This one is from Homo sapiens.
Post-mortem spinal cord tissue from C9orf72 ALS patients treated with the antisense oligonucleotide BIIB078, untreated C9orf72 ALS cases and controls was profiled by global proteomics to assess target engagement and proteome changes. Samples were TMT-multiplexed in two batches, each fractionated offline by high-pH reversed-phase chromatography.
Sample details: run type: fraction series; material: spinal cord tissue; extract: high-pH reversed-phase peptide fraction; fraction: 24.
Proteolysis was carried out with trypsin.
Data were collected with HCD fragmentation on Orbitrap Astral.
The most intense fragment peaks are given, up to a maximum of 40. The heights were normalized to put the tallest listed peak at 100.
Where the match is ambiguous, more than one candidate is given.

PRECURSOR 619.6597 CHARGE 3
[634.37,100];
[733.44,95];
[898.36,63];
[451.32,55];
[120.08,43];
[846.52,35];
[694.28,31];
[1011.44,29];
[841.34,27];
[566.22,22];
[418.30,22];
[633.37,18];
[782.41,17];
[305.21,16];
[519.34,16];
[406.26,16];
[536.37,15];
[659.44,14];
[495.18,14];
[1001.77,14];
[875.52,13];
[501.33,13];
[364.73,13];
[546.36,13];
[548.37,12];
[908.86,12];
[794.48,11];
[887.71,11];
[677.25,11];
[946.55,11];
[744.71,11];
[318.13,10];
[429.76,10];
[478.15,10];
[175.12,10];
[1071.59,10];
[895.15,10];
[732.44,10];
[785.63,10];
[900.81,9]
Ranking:
#1 [+304.2071]-ITDVIIGFQAC[+57.0215]C[+57.0215]R	very high
Formula: C74[13C]7H134N20[15N]2O23S2 | Calculated monoisotopic mass: 1855.9609 Da | Precursor mass error: -2.0 ppm | Intensity explained: 64% | Bond coverage: 11 of 12 | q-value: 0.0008 | Protein: Myosin-9 (MYH9, P35579) | Taxon: Homo sapiens | Order not fixed by the main ion series: none
Peak annotations:
immonium F	120.08
y1	175.12
tag ion	305.21
y2-NH3	318.13
b1	418.30
y3-NH3	478.15
y3	495.18
b2-H2O	501.33
b2	519.34
y4	566.22
b3	634.37
y5-NH3	677.25
y5	694.28
b4	733.44
y6	841.34
b5	846.52
y7	898.36
y8	1011.44